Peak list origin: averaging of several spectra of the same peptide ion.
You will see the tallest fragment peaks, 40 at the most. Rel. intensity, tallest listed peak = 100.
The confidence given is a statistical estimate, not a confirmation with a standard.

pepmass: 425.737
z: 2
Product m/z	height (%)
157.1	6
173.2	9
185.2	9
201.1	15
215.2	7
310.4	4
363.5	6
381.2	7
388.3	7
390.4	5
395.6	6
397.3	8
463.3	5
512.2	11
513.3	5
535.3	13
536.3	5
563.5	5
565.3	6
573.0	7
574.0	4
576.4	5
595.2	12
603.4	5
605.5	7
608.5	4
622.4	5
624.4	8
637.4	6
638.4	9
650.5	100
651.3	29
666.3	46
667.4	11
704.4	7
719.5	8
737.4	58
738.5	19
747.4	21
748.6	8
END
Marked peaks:
ion	m/z
a2	173.2
b2	201.1
y3	388.3
b4	463.3
y4	535.3
y4 iso1	536.3
b5	576.4
y5	650.5
b6	704.4
y6	737.4
y6 iso1	738.5
Candidate: LSDFIQK - uncertain / ISDFGLAK - uncertain
Different peptides fit this precursor.

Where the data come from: Taxon: Schizosaccharomyces pombe. Fragmentation method: CID. Fragments were measured at unit resolution, so match them within 0.5 m/z.